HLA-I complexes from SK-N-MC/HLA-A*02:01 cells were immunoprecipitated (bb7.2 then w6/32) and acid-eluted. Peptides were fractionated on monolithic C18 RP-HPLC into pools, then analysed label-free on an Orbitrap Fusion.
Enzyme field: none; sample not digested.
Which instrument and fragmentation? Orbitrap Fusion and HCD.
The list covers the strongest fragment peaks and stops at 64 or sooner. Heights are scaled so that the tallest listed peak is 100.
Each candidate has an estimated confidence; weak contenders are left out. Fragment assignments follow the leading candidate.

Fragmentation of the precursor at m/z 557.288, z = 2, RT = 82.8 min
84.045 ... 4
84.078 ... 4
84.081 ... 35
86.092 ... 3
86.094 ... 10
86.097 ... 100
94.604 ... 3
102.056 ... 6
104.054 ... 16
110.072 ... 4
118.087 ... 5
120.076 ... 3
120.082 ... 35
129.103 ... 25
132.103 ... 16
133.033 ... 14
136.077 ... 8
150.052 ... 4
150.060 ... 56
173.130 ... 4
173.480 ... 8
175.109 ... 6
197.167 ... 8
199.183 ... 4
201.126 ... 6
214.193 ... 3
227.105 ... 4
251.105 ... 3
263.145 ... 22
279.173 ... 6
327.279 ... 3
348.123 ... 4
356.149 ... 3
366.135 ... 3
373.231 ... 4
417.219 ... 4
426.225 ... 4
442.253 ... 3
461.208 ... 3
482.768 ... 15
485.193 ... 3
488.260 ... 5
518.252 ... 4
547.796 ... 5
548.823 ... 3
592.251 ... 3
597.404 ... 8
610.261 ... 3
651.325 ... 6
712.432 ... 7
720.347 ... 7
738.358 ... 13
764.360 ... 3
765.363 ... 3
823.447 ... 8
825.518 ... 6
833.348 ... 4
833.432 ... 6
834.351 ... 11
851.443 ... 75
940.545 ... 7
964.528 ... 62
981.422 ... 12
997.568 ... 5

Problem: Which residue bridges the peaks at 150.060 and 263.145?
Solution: A difference of 113.085 is observed; it matches leucine or isoleucine (L/I), residue mass 113.084.

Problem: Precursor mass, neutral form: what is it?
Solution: Taking the proton mass 1.00728 off the m/z and then multiplying by 2 gives 1112.561 Da.

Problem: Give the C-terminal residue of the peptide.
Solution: M, methionine.

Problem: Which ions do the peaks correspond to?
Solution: y1 +M at 150.060; y2 +L at 263.145; b3 +KIM at 373.231; b4 +D at 488.260; b5 +Y at 651.325; b6 +S at 738.358; b7 +L at 851.443; b7^2 at 426.225; b8 +L at 964.528; b8^2 at 482.768; b6-H2O at 720.347; b7-H2O at 833.432; b7-H2O^2 at 417.219; a2 at 214.193; a7 at 823.447; int. SL-CO at 173.130; int. SL at 201.126; int. YS at 251.105; int. DYS-H2O at 348.123; int. DYS at 366.135; Imm-K-NH3 at 84.081; Imm-L/I at 86.097; Imm-M at 104.054; Imm-Y at 136.077

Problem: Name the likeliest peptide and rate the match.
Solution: KIMDYSLLM
Assignment confidence: 99%
Probably mixed in: KLLEIDIDGV, charge 2, m/z 557.82; its peaks: y1 at 118.087; y2 at 175.109; y5 at 518.252; b5 at 597.404; b6 at 712.432; b7 at 825.518; b8 at 940.545; b9 at 997.568